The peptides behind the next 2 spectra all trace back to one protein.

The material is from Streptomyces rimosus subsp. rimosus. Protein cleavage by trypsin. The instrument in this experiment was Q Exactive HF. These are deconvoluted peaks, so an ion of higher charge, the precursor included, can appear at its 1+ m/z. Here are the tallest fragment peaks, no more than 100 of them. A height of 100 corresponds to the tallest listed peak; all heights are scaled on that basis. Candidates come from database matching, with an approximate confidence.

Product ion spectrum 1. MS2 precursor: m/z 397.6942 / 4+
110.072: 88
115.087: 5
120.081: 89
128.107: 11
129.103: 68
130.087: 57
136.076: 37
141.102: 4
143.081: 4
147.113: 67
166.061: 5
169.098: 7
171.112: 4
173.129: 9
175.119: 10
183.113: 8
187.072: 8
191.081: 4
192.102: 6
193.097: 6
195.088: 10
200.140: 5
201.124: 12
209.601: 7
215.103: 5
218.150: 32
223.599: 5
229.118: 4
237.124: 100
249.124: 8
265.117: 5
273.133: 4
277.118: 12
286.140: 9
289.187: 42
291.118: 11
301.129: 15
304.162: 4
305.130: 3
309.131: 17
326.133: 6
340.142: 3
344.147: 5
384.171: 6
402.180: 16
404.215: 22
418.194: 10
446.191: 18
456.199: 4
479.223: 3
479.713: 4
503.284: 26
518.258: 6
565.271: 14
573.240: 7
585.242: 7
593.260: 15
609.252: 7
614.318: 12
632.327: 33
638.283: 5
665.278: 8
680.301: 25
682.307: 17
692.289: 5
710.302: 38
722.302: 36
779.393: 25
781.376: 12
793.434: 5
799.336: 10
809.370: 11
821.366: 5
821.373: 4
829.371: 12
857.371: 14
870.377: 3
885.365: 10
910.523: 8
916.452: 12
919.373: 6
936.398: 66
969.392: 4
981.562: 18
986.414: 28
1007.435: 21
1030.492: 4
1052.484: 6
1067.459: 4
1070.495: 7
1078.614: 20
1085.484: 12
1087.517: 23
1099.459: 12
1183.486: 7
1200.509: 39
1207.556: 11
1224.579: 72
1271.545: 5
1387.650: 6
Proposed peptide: VTYHGNHFEVDAAK
Estimated probability: 99%
Marked peaks: 110.07 [Imm-H] | 115.09 [internal AA-CO] | 120.08 [Imm-F] | 129.10 [y1-H2O] | 130.09 [y1-NH3] | 136.08 [Imm-Y] | 143.08 [internal AA] | 147.11 [y1] | 173.13 [a2] | 183.11 [b2-H2O] | 187.07 [internal DA] | 195.09 [internal HG] | 200.14 [y2-H2O] | 201.12 [b2] | 215.10 [internal VD] | 218.15 [y2] | 229.12 [internal EV] | 237.12 [internal TY-CO] | 249.12 [internal FE-CO] | 265.12 [internal TY] | 273.13 [internal YH-CO] | 277.12 [internal FE] | 286.14 [internal VDA] | 289.19 [y3] | 301.13 [internal YH] | 309.13 [internal HGN] | 326.13 [internal EVD-H2O] | 344.15 [internal EVD] | 402.18 [internal TYH] | 404.22 [y4] | 446.19 [internal HGNH] | 456.20 [internal GNHF] | 503.28 [y5] | 614.32 [y6-H2O] | 632.33 [y6] | 779.39 [y7] | 781.38 [a7] | 809.37 [b7] | 916.45 [y8] | 1030.49 [y9] | 1070.50 [y10-NH3] | 1085.48 [b9] | 1087.52 [y10] | 1207.56 [y11-NH3] | 1224.58 [y11] | 1387.65 [y12]

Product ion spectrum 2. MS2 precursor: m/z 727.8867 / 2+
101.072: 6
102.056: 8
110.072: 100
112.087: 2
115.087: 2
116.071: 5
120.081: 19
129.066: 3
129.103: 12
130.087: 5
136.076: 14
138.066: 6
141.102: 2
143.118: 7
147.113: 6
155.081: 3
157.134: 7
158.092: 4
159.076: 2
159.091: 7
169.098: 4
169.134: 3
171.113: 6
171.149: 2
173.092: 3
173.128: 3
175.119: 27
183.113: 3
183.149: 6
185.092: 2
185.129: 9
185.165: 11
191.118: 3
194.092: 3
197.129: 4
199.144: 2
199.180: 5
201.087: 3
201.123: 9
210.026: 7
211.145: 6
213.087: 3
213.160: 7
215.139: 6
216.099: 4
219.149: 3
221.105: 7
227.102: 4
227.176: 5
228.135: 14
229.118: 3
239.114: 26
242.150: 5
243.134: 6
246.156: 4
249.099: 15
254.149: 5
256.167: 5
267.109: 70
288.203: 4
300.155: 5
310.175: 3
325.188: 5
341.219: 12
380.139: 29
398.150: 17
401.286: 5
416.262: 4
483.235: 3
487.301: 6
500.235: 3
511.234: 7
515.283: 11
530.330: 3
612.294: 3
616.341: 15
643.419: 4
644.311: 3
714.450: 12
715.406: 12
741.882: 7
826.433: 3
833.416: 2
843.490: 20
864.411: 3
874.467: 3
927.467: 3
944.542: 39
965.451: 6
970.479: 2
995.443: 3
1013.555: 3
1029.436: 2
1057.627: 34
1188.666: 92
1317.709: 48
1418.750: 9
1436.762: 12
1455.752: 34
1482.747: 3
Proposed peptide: HEMLTEALEIIR
Estimated probability: 99%
Marked peaks: 102.06 [Imm-E] | 110.07 [Imm-H] | 112.09 [Imm-R-NH3] | 157.13 [internal AL-CO] | 158.09 [y1-NH3] | 173.09 [internal EA-CO] | 175.12 [y1] | 185.13 [internal AL] | 197.13 [internal LT-H2O] | 199.18 [internal II-CO] | 201.09 [internal EA] | 215.14 [internal LT] | 227.18 [internal II] | 239.11 [a2] | 243.13 [internal LE] | 249.10 [b2-H2O] | 267.11 [b2] | 288.20 [y2] | 380.14 [b3-H2O] | 398.15 [b3] | 401.29 [y3] | 511.23 [b4] | 530.33 [y4] | 643.42 [y5] | 714.45 [y6] | 843.49 [y7] | 944.54 [y8] | 1057.63 [y9] | 1188.67 [y10] | 1317.71 [y11]

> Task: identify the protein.
F420-dependent glucose-6-phosphate dehydrogenase (fgd2, A0ABY3YS27).

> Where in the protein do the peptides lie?
HEMLTEALEIIR (125-136), VTYHGNHFEVDAAK (144-157).

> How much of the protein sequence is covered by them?
Of the 321 residues in the protein, the peptides cover 26, or 8%.